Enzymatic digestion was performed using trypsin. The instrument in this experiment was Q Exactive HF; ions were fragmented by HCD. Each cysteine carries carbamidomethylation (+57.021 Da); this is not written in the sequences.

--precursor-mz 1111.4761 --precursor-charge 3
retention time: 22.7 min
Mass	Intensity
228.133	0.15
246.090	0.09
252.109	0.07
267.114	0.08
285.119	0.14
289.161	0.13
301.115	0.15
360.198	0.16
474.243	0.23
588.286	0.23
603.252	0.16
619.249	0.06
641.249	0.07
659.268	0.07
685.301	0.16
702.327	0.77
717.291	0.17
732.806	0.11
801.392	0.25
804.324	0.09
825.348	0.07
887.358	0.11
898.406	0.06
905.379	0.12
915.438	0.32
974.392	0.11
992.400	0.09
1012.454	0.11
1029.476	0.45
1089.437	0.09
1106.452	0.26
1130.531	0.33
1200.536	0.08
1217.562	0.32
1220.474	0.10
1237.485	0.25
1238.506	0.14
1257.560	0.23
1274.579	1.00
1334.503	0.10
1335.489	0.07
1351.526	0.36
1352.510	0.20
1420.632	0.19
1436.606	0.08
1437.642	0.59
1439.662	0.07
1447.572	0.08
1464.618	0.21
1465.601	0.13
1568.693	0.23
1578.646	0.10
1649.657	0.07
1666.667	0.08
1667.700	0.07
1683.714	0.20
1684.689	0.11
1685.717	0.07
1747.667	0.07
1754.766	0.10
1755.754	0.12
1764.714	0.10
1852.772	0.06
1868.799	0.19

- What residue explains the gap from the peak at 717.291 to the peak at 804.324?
  Difference 87.033, in line with serine (S) (residue mass 87.032).

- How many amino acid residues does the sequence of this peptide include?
  30 residues.

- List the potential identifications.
  NSTYHNSTSNMNINADMYGSTNNVNNNANR (firm)

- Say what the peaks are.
  internal NI (228.133) | internal NM (246.090) | internal HN (252.109) | b3-18 (285.119) | y2 (289.161) | internal NAD (301.115) | y3 (360.198) | y4 (474.243) | y5 (588.286) | b5 (603.252) | b11^2+ (619.249) | y6-17 (685.301) | y6 (702.327) | b6 (717.291) | b13^2+ (732.806) | y7 (801.392) | b7 (804.324) | b15^2+ (825.348) | b8-18 (887.358) | y8-17 (898.406) | b8 (905.379) | y8 (915.438) | b9-18 (974.392) | b9 (992.400) | y9-17 (1012.454) | y9 (1029.476) | b10-17 (1089.437) | b10 (1106.452) | y10 (1130.531) | y11-17 (1200.536) | y11 (1217.562) | b11-17 (1220.474) | b11 (1237.485) | y12-17 (1257.560) | y12 (1274.579) | b12-17 (1334.503) | b12 (1351.526) | y13-17 (1420.632) | y13 (1437.642) | b13-17 (1447.572) | b13 (1464.618) | y14 (1568.693) | b14 (1578.646) | y15-17 (1666.667) | y15 (1683.714) | b16-17 (1747.667) | y16 (1754.766) | b16 (1764.714) | y17 (1868.799)